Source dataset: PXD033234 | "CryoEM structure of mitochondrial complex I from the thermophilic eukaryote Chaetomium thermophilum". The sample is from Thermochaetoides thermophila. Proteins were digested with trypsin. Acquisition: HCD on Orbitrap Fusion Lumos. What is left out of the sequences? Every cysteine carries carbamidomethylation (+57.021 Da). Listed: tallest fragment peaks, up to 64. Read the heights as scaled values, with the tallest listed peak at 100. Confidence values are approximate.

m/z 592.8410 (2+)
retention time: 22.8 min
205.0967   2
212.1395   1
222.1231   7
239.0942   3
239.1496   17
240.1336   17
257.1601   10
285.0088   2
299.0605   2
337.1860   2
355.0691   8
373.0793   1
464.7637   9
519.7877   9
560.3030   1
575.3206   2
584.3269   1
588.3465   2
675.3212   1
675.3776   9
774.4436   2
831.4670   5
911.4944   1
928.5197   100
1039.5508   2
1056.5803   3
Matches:
#1 KQPGVSAQTIR, almost certain
Modified residues: none
Formula: C50H89N17O16
Calculated mass: 1183.6673 Da
Mass error: +0.1 ppm
Share of listed intensity explained: 86%
Bonds covered: 6 of 10
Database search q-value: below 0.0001
Protein: tRNA-splicing endonuclease subunit sen54-like protein (CTHT_0005240, G0RY34)
Position in protein: 62-72
Measured neutral mass: 1183.667 Da
Order taken from the database: A7-R11
Matched peaks:
239.15,b2-H2O
240.13,b2-NH3
257.16,b2
337.19,b3-NH3
464.76,y9++
519.79,y10-H2O++
584.33,prec-NH3++
588.35,y5
675.38,y6
774.44,y7
831.47,y8
911.49,y9-NH3
928.52,y9
1039.55,y10-NH3
1056.58,y10